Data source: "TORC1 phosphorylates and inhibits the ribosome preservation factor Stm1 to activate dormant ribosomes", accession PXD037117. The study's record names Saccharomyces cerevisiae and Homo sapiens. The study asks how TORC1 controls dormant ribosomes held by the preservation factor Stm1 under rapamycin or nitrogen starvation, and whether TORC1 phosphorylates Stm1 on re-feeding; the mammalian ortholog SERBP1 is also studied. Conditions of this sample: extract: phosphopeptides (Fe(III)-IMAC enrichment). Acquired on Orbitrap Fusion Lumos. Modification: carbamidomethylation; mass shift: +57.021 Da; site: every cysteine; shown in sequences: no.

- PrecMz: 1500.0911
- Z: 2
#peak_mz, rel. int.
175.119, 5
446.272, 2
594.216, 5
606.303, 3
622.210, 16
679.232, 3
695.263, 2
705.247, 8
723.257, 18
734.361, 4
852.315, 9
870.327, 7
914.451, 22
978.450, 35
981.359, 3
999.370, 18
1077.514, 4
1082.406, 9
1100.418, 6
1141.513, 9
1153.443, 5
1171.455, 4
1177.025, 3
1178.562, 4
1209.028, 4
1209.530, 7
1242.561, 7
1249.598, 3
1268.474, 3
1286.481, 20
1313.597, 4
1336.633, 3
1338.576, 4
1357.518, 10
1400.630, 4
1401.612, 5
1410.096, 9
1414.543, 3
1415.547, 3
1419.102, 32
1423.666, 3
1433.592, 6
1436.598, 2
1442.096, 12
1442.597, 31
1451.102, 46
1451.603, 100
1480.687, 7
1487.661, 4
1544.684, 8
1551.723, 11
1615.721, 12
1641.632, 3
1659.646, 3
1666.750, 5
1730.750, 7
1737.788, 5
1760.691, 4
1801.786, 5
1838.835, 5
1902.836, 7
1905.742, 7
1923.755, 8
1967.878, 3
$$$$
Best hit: [Acetyl]-S[Phospho]DEEHTFETADAGSSATYPM[Oxidation]QCSALR (high)
Precursor error: +1.4 ppm
Explained intensity: 76%
Bonds covered: 16 of 25
Neutral mass: 2998.168 Da
Peak identities: 175.119 [y1], 446.272 [y4], 606.303 [y5], 622.210 [b5-H3PO4], 723.257 [b6-H3PO4], 734.361 [y6], 870.327 [b7-H3PO4], 914.451 [y8-CH4SO], 978.450 [y8], 999.370 [b8-H3PO4], 1077.514 [y9-CH4SO], 1100.418 [b9-H3PO4], 1141.513 [y9], 1171.455 [b10-H3PO4], 1177.025 [y22-CH4SO++], 1178.562 [y10-CH4SO], 1209.028 [y22++], 1209.530 [y22++ 13C], 1242.561 [y10], 1249.598 [y11-CH4SO], 1286.481 [b11-H3PO4], 1313.597 [y11], 1336.633 [y12-CH4SO], 1357.518 [b12-H3PO4], 1400.630 [y12], 1401.612 [y12 13C], 1414.543 [b13-H3PO4], 1415.547 [b13-H3PO4 13C], 1423.666 [y13-CH4SO], 1451.102 [precursor-H3PO4++], 1451.603 [precursor-H3PO4++ 13C], 1480.687 [y14-CH4SO], 1487.661 [y13], 1544.684 [y14], 1551.723 [y15-CH4SO], 1615.721 [y15], 1659.646 [b16-H3PO4], 1666.750 [y16-CH4SO], 1730.750 [y16], 1737.788 [y17-CH4SO], 1760.691 [b17-H3PO4], 1801.786 [y17], 1838.835 [y18-CH4SO], 1902.836 [y18], 1923.755 [b18-H3PO4], 1967.878 [y19-CH4SO]